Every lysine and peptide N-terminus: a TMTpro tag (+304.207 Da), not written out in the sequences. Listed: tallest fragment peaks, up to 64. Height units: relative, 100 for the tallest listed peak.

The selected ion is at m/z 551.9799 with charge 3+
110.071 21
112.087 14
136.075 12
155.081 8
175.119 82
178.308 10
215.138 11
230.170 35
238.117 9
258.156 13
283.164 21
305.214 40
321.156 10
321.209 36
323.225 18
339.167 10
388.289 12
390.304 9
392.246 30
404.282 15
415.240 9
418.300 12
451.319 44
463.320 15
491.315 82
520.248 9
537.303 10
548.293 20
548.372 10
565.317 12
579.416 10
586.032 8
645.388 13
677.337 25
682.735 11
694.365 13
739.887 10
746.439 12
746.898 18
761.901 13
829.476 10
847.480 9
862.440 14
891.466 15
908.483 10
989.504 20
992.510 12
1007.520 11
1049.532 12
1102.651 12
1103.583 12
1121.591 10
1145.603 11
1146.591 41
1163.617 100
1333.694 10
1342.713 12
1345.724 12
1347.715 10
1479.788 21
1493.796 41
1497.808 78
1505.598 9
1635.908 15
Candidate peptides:
#1 SVPGTTLESFRR, very strong, 99%
Elemental formula: C66[13C]7H121N19[15N]2O22
Calculated mass: 1652.9171 Da
Cleavages seen: 8 of 11
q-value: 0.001
Protein: Rho guanine nucleotide exchange factor 28 (Arhgef28, P97433)
Taxon: Mus musculus
Order not shown by the fragments: P3-G4, S9-R11
Ion assignments:
175.119	y1
565.317	y4
283.164	y4^2
694.365	y5
908.483	y7
1163.617	y10
392.246	b1
491.315	b2
645.388	b4
746.439	b5
847.480	b6
1479.788	b11
548.293	y4-NH3
677.337	y5-NH3
339.167	y5-NH3^2
891.466	y7-NH3
992.510	y8-NH3
1049.532	y9-NH3
1145.603	y10-H2O
1146.591	y10-NH3
829.476	b6-H2O
463.320	a2
155.081	PG internal
215.138	TL internal
520.248	ESFR internal
112.087	Imm-R-NH3
305.214	cleaved tag

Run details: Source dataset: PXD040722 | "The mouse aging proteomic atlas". Species sampled: Mus musculus. Sample conditions: strain: C57BL/6J; genotype: wild type; mixed in run: ages 6, 15, 24 and 30 months. Digest: trypsin. Mass spectrometer used: Orbitrap Fusion Lumos.